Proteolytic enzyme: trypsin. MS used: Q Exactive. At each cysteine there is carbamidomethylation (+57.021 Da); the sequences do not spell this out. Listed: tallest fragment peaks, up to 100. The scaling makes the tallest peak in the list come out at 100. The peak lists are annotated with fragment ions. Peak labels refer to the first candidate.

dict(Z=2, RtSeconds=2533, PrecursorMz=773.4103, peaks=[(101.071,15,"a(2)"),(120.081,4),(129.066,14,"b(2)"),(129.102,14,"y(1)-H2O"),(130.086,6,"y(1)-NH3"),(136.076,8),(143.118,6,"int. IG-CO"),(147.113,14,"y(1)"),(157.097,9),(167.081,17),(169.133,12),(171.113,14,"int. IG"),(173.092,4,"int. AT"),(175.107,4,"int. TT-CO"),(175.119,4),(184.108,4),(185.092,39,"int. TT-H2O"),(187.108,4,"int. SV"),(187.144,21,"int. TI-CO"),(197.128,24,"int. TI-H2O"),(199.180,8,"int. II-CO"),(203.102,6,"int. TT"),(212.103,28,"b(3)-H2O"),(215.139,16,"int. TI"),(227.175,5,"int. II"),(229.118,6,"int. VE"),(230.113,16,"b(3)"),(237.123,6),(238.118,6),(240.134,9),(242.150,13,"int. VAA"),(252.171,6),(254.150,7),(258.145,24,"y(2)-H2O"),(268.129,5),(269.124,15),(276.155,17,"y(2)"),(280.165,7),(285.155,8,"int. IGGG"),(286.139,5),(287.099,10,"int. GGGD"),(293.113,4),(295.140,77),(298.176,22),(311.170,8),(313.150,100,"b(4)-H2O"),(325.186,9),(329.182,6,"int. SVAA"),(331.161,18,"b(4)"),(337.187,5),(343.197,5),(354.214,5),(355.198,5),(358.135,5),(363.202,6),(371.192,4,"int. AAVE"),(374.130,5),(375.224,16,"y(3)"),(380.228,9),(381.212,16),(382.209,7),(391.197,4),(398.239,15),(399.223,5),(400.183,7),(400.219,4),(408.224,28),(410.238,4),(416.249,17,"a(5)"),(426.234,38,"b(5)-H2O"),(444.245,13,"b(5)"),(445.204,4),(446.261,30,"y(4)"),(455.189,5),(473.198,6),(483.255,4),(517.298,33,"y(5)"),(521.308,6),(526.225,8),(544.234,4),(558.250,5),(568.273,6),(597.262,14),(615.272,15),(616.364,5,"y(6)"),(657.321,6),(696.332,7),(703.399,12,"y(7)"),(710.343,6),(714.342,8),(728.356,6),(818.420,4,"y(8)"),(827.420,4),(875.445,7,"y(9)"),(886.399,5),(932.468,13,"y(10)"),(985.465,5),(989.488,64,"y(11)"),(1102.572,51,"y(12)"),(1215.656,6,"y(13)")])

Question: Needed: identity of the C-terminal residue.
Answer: K (lysine).

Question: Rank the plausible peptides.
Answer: GATTIIGGGDSVAAVEK
Certainty: almost certain

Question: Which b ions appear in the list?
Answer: b2, b3, b4 and b5.